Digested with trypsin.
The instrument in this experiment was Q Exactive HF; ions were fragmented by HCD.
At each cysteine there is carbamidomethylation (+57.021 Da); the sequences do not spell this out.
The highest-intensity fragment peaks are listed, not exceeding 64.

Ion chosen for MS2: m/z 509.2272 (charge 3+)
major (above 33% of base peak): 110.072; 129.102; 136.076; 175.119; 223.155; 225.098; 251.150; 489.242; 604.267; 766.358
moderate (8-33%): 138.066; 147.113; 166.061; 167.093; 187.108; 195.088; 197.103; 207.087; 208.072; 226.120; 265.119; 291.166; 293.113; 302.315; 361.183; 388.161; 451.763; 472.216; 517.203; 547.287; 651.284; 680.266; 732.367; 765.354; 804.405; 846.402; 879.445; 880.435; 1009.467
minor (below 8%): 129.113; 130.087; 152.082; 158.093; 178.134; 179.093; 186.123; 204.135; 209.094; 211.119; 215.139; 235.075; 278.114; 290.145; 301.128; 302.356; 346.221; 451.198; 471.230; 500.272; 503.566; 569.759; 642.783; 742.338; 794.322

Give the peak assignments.
mz,ion
175.12,y1
290.15,y2
361.18,y3
489.24,y4
604.27,y5
732.37,y6
846.40,y7
1009.47,y8
569.76,y9(2+)
651.28,y10(2+)
225.10,b2
388.16,b3
517.20,b4
680.27,b5
158.09,y1-NH3
471.23,y4-H2O
472.22,y4-NH3
642.78,y10-NH3(2+)
207.09,b2-H2O
197.10,a2
265.12,YE-CO internal
278.11,YN internal
293.11,YE internal
301.13,HY internal
110.07,Imm-H
129.11,Imm-R
136.08,Imm-Y

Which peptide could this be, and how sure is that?
SHYEYNKDQADR - 99%